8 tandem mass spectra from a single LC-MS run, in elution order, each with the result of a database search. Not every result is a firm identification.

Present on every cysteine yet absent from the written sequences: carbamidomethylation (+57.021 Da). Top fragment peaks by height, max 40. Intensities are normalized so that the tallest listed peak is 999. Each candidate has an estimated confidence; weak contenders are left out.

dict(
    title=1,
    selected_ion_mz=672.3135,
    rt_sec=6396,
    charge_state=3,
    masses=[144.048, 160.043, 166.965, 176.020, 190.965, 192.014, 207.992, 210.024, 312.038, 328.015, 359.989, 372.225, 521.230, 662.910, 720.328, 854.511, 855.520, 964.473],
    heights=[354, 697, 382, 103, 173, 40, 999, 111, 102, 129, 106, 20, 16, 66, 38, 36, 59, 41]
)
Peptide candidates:
1. AYRGMGSLGAMAQAQGSSDR at M+1 [possible, 60%]
What each peak is: 964.47: b10 | 720.33: y7 | 521.23: y5

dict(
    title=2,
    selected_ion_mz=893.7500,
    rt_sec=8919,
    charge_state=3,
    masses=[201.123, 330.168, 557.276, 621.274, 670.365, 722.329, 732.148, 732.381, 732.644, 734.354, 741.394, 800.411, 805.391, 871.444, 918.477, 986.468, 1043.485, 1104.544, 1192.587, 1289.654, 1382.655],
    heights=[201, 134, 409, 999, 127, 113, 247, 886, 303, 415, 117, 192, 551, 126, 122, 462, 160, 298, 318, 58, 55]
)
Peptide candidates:
1. VQRGDIMADGPSTDMGELALGQNM(ox)R at M+1 [probable, 90%]
What each peak is: 621.27: y5 | 805.39: y7 | 986.47: b9 | 734.35: y6 | 557.28: y5-CH4SO | 1104.54: y10 | 800.41: b7 | 1043.49: b10 | 871.44: b8 | 918.48: y8 | 741.39: y7-CH4SO | 722.33: b14^2+

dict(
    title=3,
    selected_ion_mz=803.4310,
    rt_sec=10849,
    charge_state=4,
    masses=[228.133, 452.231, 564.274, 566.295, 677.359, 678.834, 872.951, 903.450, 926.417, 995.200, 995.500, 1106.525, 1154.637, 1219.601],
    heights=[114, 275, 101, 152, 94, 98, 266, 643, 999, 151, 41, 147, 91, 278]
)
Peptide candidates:
1. VQAGTVKDQLNAALKPHGLFFAPELSTSNR at M+1 [possible, 55%]
What each peak is: 903.45: y8 | 452.23: y8^2+ | 228.13: b2 | 564.27: y5 | 677.36: y6 | 1154.64: b11

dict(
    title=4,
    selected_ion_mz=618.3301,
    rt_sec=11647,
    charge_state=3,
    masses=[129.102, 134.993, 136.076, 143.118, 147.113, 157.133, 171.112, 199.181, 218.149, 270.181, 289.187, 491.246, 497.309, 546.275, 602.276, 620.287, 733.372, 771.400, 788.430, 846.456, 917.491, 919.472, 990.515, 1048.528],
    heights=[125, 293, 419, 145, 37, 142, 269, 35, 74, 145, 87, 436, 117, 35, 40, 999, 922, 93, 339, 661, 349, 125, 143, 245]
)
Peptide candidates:
1. VAVLNYQM(ox)ALLESDAAK at M+1 [probable, 90%]
What each peak is: 620.29: y6 | 733.37: y7 | 846.46: y8 | 491.25: y5 | 136.08: Y immonium | 917.49: y9 | 788.43: b7 | 171.11: b2 | 143.12: a2 | 270.18: b3 | 129.10: y1-H2O | 497.31: b5 | 771.40: b7-NH3 | 289.19: y3 | 218.15: y2 | 602.28: y6-H2O | 147.11: y1

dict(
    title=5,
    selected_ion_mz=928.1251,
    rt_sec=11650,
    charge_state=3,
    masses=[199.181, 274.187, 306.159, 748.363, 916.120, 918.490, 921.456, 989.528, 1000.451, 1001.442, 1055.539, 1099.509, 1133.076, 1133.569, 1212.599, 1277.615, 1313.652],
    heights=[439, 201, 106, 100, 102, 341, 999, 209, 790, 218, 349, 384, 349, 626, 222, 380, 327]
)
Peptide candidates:
1. EASEVTNKEGTLAHTLVHDALEEMR at M+2 [probable, 90%]
What each peak is: 921.46: precursor-H2O^3+ | 1000.45: y8 | 1133.57: y20^2+ isotope | 1099.51: y9 | 1133.08: y20^2+ | 1313.65: y11 | 1212.60: y10 | 306.16: y2 | 748.36: y6

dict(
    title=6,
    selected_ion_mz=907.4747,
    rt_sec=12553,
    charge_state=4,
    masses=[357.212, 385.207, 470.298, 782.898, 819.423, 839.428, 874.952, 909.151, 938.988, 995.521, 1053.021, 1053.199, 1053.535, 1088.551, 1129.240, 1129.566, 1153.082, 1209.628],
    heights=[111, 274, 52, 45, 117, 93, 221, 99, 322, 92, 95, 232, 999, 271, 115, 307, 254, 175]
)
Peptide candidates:
1. IKDLPADKQAEIEADIQALYAERPALAMVNSDK [likely, 80%]
2. IKDLPADKQAEIEADIQALYAQRPALAMVN(deam)SDK [unlikely, 5%]
What each peak is for the first candidate: 938.99: y17^2+ | 1129.57: y31^3+ isotope | 1088.55: y20^2+ | 1153.08: y21^2+ | 1053.20: y29^3+ | 874.95: y16^2+ | 1209.63: b11 | 819.42: b15^2+ | 1129.24: y31^3+ | 357.21: b3 | 1053.02: y19^2+ | 839.43: y15^2+ | 995.52: y18^2+ | 470.30: b4 | 782.90: y14^2+

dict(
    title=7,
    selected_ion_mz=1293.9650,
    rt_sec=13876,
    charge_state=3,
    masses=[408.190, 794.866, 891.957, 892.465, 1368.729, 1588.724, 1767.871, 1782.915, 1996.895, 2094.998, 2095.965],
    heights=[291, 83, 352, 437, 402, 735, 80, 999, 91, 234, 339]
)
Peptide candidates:
1. AELTLEALHSACYEPYFVPESTPLQMQLLNFHK at M+3 [possible, 60%]
What each peak is: 1782.92: y15 | 1588.72: b14 | 892.47: y15^2+ isotope | 1368.73: y11 | 891.96: y15^2+ | 408.19: internal-PYF | 2095.00: b18 | 794.87: b14^2+

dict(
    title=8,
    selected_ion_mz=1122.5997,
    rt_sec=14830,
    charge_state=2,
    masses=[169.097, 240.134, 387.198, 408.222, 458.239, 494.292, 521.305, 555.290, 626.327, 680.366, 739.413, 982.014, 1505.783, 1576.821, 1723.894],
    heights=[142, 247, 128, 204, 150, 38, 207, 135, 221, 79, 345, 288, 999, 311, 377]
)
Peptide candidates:
1. IPAPAAFAPSSLNN(deam)VLGEYLAK [possible, 45%]
2. IPAPAAFAPSSLN(deam)NVLGEYLAK [possible, 40%]
Same sequence; the site is what is uncertain.
What each peak is for the first candidate: 1505.78: y14 | 1723.89: y16 | 739.41: b8 | 1576.82: y15 | 982.01: y19^2+ | 240.13: internal-APA | 521.31: b6 | 408.22: internal-PAPAA | 458.24: internal-PAAFA | 169.10: internal-PA | 555.29: internal-PAPAAF | 680.37: y6 | 494.29: y4

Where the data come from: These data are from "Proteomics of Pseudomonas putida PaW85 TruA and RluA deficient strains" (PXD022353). The sample is from Pseudomonas putida KT2440. The sample: strain: PaW85 (KT2440 isogenic); material: whole cells; genotype: wild type; medium: M9 glucose + casamino acids; time: mid-log phase. The proteins were cleaved with trypsin. Tandem mass spectra were obtained on LTQ Orbitrap XL.